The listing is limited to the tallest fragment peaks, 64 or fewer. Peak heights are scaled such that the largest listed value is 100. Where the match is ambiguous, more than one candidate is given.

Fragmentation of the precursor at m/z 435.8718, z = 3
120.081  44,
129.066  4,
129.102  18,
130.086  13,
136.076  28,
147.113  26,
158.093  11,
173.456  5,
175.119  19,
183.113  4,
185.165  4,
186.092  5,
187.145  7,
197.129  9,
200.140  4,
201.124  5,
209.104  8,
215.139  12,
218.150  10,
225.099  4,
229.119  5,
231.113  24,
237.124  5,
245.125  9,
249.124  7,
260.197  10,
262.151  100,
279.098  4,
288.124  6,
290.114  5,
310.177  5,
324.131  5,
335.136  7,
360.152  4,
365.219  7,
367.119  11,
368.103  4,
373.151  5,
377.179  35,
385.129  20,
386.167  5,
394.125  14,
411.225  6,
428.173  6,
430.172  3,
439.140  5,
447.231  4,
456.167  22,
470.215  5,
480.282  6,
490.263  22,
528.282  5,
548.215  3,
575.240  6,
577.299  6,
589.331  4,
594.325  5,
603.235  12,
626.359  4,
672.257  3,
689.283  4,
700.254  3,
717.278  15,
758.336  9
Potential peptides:
1) C[+57.0215]SHAFNVLDSR (firm)
Chemical formula: C54H84N18O18S | Theoretical neutral mass: 1304.5932 Da | Backbone bonds with an ion: 8 of 10 | Source protein: Glycine--tRNA ligase alpha subunit (glyQ, Q8RH45) | Species: Fusobacterium nucleatum | Neutral mass: 1304.594 Da | Order not fixed by the main ion series: C1-H3
Peak labels: immonium F (120.081) | y1-NH3 (158.093) | y1 (175.119) | internal LD-CO (201.124) | internal HA (209.104) | internal SH (225.099) | internal LD (229.119) | y4-NH3++ (237.124) | y2-NH3 (245.125) | y2 (262.151) | y3-NH3 (360.152) | b3-H2O (367.119) | y3 (377.179) | b3 (385.129) | a4 (428.173) | b4 (456.167) | internal HAFN (470.215) | y4 (490.263) | a5 (575.240) | y5 (589.331) | b5 (603.235) | a6 (689.283) | b6-NH3 (700.254) | b6 (717.278)

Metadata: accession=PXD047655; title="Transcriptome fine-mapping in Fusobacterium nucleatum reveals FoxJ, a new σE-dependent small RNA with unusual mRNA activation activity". The analysed material came from Fusobacterium nucleatum subsp. nucleatum ATCC 23726. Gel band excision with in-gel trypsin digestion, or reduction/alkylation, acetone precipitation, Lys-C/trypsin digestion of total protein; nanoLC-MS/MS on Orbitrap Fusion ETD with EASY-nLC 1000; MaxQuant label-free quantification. Proteins were proteolysed with trypsin. Instrument: Orbitrap Fusion; fragmentation: HCD.